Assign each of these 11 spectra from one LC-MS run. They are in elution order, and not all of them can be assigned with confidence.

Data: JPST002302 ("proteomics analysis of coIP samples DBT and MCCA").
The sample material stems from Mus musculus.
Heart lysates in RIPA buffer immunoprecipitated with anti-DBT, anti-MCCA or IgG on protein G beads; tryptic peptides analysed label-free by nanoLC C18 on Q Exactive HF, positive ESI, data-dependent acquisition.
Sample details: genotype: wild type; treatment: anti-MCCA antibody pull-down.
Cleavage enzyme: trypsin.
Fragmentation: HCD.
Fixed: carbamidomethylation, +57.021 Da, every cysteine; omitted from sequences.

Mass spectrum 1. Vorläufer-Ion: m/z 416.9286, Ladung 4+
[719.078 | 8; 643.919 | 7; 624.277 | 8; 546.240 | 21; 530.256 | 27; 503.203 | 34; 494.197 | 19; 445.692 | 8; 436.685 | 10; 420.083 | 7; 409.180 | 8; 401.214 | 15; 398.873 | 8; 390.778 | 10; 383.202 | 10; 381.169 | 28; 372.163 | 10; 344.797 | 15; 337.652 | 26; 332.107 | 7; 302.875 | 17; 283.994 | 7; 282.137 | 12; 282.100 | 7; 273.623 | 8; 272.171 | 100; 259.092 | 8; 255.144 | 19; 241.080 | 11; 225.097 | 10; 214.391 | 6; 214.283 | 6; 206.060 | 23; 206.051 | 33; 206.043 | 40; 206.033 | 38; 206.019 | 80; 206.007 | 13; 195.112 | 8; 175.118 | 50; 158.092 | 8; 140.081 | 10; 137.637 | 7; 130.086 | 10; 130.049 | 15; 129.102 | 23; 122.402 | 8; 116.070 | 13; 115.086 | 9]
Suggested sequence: HSSPHQSEDEEEPR via the M+1 peak, 0.99
Molecular formula: C66H98N22O29
Explained intensity: 49%
Bond coverage: 11 of 13
Protein's organism: Mus musculus
Fragment matches: 158.09 = y(1)-NH3, 175.12 = y(1), 225.10 = b(2), 241.08 = EE-H2O internal, 255.14 = y(2)-NH3, 259.09 = EE internal, 272.17 = y(2), 273.62 = b(5)²⁺, 332.11 = SED internal, 337.65 = b(6)²⁺, 372.16 = b(7)-H2O²⁺, 381.17 = b(7)²⁺, 383.20 = y(3)-H2O, 401.21 = y(3), 409.18 = b(4), 436.69 = b(8)-H2O²⁺, 445.69 = b(8)²⁺, 494.20 = b(9)-H2O²⁺, 503.20 = b(9)²⁺, 530.26 = y(4), 546.24 = b(5)

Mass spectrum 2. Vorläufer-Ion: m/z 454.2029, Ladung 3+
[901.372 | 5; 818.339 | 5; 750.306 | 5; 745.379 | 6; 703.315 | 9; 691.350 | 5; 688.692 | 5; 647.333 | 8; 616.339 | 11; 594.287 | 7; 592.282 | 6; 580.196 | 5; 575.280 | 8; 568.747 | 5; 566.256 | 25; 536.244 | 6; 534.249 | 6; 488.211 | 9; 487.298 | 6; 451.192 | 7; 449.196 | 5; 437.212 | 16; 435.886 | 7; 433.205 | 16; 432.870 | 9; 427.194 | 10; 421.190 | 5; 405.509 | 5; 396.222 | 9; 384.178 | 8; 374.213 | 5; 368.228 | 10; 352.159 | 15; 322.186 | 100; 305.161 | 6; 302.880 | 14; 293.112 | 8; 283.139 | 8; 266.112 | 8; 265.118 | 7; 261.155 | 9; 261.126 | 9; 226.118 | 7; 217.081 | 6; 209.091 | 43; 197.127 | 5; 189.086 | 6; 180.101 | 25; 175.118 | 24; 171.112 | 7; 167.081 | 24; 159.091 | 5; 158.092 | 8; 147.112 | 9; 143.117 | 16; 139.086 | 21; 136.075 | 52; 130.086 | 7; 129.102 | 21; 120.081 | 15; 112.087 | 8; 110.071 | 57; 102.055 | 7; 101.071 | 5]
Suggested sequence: KN(-nh3)GLM(ox)DHEDFR, 0.75
Fragment matches: 102.06 = immonium E, 110.07 = immonium H, 112.09 = immonium R-NH3, 120.08 = immonium F, 143.12 = GL-CO internal, 158.09 = y(1)-NH3, 171.11 = GL internal, 175.12 = y(1), 209.09 = b(2)-NH3, 226.12 = b(2), 261.13 = LM(ox) internal, 266.11 = b(3)-NH3, 283.14 = b(3), 305.16 = y(2)-NH3, 322.19 = y(2), 352.16 = y(5)²⁺, 368.23 = a(4), 396.22 = b(4), 432.87 = prec-CH4SO³⁺, 437.21 = y(3), 566.26 = y(4), 594.29 = b(6)-CH4SO, 703.32 = y(5), 818.34 = y(6), 901.37 = y(7)-CH4SO

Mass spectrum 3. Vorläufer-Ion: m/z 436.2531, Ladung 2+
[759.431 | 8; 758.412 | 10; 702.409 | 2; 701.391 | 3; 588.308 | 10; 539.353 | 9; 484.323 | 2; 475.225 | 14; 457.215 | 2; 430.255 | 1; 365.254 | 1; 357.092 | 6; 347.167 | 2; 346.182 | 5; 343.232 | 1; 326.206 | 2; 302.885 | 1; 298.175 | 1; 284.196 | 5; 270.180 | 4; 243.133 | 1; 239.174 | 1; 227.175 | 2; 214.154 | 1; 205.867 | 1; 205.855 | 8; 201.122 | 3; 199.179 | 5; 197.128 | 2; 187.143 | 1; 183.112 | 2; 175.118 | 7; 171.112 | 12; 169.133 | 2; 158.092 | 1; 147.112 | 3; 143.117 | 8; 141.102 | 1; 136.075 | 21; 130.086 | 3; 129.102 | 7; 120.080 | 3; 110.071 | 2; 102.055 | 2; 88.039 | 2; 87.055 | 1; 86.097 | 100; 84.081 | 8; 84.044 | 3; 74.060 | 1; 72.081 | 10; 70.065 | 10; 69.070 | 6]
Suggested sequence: IGLIQ(deam)GNR, 0.85 or IGLIQGN(deam)R, 0.15
Positional isomers that this scan does not fully resolve.
Molecular formula: C37H66N12O12
Explained intensity: 56%
Bond coverage: 6 of 7
Protein's organism: Mus musculus
Fragment matches, taking the likeliest candidate: 86.10 = immonium L/I, 87.06 = immonium N, 143.12 = a(2), 158.09 = y(1)-NH3, 171.11 = b(2), 175.12 = y(1), 199.18 = LI-CO internal, 227.18 = LI internal, 243.13 = IQ(deam) internal, 284.20 = b(3), 346.18 = y(3), 457.22 = y(4)-H2O, 475.23 = y(4), 588.31 = y(5), 701.39 = y(6), 758.41 = y(7)

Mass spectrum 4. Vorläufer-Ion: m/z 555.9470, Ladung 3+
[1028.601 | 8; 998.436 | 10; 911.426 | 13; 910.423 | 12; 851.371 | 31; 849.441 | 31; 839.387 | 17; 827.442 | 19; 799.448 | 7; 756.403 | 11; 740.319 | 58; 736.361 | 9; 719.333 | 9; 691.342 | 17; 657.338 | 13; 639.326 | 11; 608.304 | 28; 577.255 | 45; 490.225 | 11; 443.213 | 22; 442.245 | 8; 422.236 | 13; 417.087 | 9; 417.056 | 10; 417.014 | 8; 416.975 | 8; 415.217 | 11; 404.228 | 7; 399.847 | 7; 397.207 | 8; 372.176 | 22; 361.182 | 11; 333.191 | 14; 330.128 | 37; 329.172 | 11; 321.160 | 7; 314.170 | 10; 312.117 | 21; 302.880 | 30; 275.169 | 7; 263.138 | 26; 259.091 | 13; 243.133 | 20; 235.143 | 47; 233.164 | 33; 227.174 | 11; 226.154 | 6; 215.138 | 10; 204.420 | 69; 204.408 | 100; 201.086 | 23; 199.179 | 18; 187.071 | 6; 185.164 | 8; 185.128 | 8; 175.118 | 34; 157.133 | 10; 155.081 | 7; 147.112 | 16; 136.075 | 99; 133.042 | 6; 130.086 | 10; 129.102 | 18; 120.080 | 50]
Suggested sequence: unidentified

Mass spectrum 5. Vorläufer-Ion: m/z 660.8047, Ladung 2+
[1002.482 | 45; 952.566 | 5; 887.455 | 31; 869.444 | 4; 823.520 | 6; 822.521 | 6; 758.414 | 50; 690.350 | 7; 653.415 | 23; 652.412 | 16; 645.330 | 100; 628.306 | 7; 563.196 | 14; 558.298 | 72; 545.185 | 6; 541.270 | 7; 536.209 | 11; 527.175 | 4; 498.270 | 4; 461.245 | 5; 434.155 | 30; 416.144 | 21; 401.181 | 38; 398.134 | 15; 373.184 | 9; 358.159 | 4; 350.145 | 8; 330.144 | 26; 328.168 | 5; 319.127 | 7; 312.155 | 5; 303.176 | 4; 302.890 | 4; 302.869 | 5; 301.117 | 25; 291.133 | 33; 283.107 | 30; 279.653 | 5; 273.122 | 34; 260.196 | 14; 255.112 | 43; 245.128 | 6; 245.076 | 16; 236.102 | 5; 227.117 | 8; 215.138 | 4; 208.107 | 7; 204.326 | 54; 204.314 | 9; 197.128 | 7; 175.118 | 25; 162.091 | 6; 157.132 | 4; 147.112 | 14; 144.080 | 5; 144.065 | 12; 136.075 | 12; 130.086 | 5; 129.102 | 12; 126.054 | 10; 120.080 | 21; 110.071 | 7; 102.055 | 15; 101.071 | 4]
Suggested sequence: (ac)-EFDELSPSAQR, 0.75
Fragment matches: 101.07 = immonium Q, 102.06 = immonium E, 120.08 = immonium F, 144.07 = a(1), 175.12 = y(1), 245.08 = DE internal, 279.65 = y(5)²⁺, 291.13 = a(2), 301.12 = b(2)-H2O, 303.18 = y(2), 319.13 = b(2), 358.16 = DEL internal, 416.14 = b(3)-H2O, 434.16 = b(3), 461.25 = y(4), 541.27 = y(5)-NH3, 545.19 = b(4)-H2O, 558.30 = y(5), 563.20 = b(4), 628.31 = y(6)-NH3, 645.33 = y(6), 758.41 = y(7), 869.44 = y(8)-H2O, 887.46 = y(8), 1002.48 = y(9)

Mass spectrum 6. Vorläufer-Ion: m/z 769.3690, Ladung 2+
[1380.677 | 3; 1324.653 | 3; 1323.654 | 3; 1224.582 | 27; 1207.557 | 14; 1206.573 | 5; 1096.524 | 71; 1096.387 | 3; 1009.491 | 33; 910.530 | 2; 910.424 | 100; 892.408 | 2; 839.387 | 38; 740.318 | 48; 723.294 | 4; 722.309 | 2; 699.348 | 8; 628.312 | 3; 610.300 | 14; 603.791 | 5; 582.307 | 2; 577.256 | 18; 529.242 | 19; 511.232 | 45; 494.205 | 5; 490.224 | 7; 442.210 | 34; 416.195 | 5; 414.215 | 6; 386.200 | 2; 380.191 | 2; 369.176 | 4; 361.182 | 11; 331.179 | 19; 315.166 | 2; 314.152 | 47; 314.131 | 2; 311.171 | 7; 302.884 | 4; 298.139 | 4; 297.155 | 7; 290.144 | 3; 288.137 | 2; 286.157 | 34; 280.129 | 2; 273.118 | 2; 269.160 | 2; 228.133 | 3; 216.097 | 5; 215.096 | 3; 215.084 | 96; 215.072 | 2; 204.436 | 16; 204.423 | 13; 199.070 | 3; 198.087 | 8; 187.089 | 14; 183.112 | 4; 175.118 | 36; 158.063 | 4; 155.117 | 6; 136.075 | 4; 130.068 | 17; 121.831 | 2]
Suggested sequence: (+26)-MGVQSVAVYSEADR, 0.90
Explained intensity: 88%
Bond coverage: 13 of 13
Protein's organism: Mus musculus
Fragment matches: 130.07 = a(1), 136.08 = immonium Y, 158.06 = b(1), 175.12 = y(1), 187.09 = a(2), 198.09 = QS-H2O internal, 215.08 = b(2), 216.10 = QS internal, 228.13 = VQ internal, 273.12 = y(2)-NH3, 286.16 = a(3), 290.14 = y(2), 297.16 = VQS-H2O internal, 314.15 = b(3), 315.17 = VQS internal, 361.18 = y(3), 386.20 = QSVA internal, 414.22 = a(4), 442.21 = b(4), 490.22 = y(4), 511.23 = b(5)-H2O, 529.24 = b(5), 577.26 = y(5), 603.79 = y(11)-H2O²⁺, 610.30 = b(6)-H2O, 628.31 = b(6), 699.35 = b(7), 722.31 = y(6)-H2O, 723.29 = y(6)-NH3, 740.32 = y(6), 839.39 = y(7), 892.41 = y(8)-H2O, 910.42 = y(8), 1009.49 = y(9), 1096.52 = y(10), 1206.57 = y(11)-H2O, 1207.56 = y(11)-NH3, 1224.58 = y(11), 1323.65 = y(12), 1324.65 = y(12) iso1, 1380.68 = y(13)

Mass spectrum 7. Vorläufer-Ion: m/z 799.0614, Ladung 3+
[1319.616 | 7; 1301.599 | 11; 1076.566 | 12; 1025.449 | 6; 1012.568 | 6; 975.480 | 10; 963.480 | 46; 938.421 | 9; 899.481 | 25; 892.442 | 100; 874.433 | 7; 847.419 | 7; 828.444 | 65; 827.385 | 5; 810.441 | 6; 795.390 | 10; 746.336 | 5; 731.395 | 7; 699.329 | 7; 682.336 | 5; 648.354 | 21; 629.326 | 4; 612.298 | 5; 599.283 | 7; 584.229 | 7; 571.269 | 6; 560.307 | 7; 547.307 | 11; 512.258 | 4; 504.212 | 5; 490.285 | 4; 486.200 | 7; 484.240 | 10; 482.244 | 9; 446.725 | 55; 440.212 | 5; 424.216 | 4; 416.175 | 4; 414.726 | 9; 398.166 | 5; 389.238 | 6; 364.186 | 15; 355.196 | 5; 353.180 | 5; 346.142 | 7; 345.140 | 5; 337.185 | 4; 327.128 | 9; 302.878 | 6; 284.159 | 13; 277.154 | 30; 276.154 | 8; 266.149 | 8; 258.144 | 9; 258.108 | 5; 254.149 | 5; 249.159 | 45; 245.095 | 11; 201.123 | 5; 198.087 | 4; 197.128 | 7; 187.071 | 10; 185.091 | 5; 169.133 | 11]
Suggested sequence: YLSPVSAEGAQ(deam)GGTIAPM(ox)TGTIEK, 0.90
Molecular formula: C103H167N25O38S
Explained intensity: 83%
Bond coverage: 14 of 23
Protein's organism: Mus musculus
Fragment matches: 169.13 = PV-CO internal, 185.09 = SP internal, 187.07 = EG internal, 197.13 = PV internal, 201.12 = LS internal, 245.10 = PM(ox) internal, 249.16 = a(2), 258.11 = AEG internal, 258.14 = y(2)-H2O, 266.15 = SPV-H2O internal, 276.15 = y(2), 277.15 = b(2), 284.16 = SPV internal, 345.14 = SAEG internal, 346.14 = PM(ox)T internal, 355.20 = PVSA internal, 364.19 = b(3), 389.24 = y(3), 414.73 = y(8)-CH4SO²⁺, 446.73 = y(8)²⁺, 482.24 = y(9)²⁺, 484.24 = PVSAE internal, 490.29 = y(4), 504.21 = PM(ox)TGT internal, 547.31 = y(5), 560.31 = b(5), 629.33 = b(6)-H2O, 648.35 = y(6), 731.40 = y(7)-CH4SO, 795.39 = y(7), 828.44 = y(8)-CH4SO, 847.42 = b(8), 874.43 = y(8)-H2O, 892.44 = y(8), 899.48 = y(9)-CH4SO, 963.48 = y(9), 975.48 = b(10), 1012.57 = y(10)-CH4SO, 1076.57 = y(10), 1301.60 = b(14)-H2O, 1319.62 = b(14)

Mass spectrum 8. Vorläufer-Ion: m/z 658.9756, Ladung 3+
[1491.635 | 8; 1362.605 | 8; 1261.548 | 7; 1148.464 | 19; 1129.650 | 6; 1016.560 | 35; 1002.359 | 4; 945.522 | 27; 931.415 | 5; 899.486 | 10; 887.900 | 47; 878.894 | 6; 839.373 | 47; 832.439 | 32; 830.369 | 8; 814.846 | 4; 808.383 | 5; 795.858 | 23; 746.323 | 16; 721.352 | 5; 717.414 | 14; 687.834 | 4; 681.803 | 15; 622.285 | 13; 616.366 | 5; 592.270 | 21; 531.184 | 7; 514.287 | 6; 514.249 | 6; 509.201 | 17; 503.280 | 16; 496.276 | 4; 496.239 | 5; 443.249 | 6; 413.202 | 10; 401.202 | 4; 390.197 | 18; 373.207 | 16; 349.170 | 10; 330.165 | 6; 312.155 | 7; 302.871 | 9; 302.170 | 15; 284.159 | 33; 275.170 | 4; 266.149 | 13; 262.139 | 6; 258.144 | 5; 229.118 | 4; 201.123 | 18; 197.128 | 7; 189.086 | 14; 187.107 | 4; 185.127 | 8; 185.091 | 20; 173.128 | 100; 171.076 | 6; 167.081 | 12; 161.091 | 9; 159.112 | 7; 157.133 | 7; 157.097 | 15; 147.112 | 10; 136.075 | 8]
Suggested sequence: unidentified

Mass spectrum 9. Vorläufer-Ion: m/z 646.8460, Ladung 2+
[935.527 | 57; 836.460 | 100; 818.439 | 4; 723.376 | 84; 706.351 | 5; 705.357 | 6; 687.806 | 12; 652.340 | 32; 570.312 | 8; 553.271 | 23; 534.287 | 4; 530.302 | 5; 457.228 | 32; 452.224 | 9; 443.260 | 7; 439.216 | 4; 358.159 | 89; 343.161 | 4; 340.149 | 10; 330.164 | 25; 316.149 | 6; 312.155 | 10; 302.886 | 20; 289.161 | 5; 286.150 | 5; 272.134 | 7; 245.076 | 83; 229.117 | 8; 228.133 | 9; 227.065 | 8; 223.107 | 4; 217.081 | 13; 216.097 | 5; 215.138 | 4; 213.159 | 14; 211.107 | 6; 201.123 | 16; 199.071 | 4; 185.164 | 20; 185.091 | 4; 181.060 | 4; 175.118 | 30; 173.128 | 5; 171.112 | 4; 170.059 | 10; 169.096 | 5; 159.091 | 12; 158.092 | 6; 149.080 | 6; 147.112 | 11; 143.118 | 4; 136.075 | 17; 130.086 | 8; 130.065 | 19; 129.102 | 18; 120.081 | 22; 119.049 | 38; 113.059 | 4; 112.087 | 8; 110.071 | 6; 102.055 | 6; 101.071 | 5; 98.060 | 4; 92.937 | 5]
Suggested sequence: (ac)-SDIVIAVTYNR, 0.80
Fragment matches: 102.06 = a(1), 112.09 = immonium R-NH3, 136.08 = immonium Y, 143.12 = AV-CO internal, 158.09 = y(1)-NH3, 171.11 = AV internal, 173.13 = VT-CO internal, 175.12 = y(1), 185.16 = IV-CO internal, 201.12 = VT internal, 213.16 = IV internal, 217.08 = a(2), 227.07 = b(2)-H2O, 229.12 = DI internal, 245.08 = b(2), 272.13 = y(2)-NH3, 289.16 = y(2), 330.16 = a(3), 340.15 = b(3)-H2O, 358.16 = b(3), 439.22 = b(4)-H2O, 452.22 = y(3), 457.23 = b(4), 553.27 = y(4), 570.31 = b(5), 652.34 = y(5), 706.35 = y(6)-NH3, 723.38 = y(6), 836.46 = y(7), 935.53 = y(8)

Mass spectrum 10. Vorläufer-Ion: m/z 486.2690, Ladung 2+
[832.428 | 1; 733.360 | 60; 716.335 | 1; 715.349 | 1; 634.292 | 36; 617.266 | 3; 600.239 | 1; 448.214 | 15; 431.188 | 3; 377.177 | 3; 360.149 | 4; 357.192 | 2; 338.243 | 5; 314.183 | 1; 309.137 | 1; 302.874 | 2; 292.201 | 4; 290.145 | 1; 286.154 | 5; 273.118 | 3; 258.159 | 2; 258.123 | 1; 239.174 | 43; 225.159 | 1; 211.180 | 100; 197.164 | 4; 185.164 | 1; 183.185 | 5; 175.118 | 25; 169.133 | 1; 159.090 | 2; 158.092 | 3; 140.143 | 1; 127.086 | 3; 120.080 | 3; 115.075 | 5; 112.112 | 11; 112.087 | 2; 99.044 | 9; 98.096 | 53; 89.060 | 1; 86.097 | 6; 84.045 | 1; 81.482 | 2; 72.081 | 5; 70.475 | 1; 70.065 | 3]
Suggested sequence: (+26)-LVVWASDR, 0.85
Explained intensity: 77%
Bond coverage: 7 of 7
Protein's organism: Mus musculus
Fragment matches: 72.08 = immonium V, 86.10 = immonium L/I, 112.09 = immonium R-NH3, 112.11 = a(1), 158.09 = y(1)-NH3, 159.09 = immonium W, 175.12 = y(1), 211.18 = a(2), 239.17 = b(2), 258.12 = WA internal, 258.16 = VW-CO internal, 273.12 = y(2)-NH3, 286.15 = VW internal, 290.15 = y(2), 309.14 = y(5)-NH3²⁺, 338.24 = b(3), 357.19 = VWA internal, 360.15 = y(3)-NH3, 377.18 = y(3), 431.19 = y(4)-NH3, 448.21 = y(4), 617.27 = y(5)-NH3, 634.29 = y(5), 715.35 = y(6)-H2O, 716.34 = y(6)-NH3, 733.36 = y(6), 832.43 = y(7)

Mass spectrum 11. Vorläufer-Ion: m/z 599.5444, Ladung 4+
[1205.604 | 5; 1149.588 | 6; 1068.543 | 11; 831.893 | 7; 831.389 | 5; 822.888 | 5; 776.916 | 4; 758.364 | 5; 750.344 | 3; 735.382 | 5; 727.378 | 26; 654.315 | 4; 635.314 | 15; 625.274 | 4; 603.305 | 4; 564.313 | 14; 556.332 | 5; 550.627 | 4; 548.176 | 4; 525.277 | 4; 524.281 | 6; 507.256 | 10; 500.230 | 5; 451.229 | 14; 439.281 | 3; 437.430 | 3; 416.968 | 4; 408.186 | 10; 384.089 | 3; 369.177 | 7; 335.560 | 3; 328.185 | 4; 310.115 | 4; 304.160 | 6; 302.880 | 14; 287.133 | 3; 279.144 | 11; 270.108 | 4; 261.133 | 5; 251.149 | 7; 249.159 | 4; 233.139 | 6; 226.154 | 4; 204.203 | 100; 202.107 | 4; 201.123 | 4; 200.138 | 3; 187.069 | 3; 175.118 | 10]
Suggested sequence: (ac)-HVEVQVFGDHHGNAVYLFER, 0.90
Molecular formula: C109H155N31O31
Explained intensity: 43%
Bond coverage: 13 of 19
Protein's organism: Mus musculus
Fragment matches: 175.12 = y(1), 251.15 = a(2), 261.13 = b(2)-H2O, 279.14 = b(2), 287.13 = y(2)-NH3, 304.16 = y(2), 310.12 = GDH internal, 328.19 = VEV internal, 408.19 = b(3), 451.23 = y(3), 500.23 = b(13)³⁺, 507.26 = b(4), 564.31 = y(4), 603.31 = y(10)²⁺, 635.31 = b(5), 727.38 = y(5), 831.39 = y(14)²⁺, 831.89 = y(14)²⁺ iso1, 1068.54 = y(9), 1205.60 = y(10)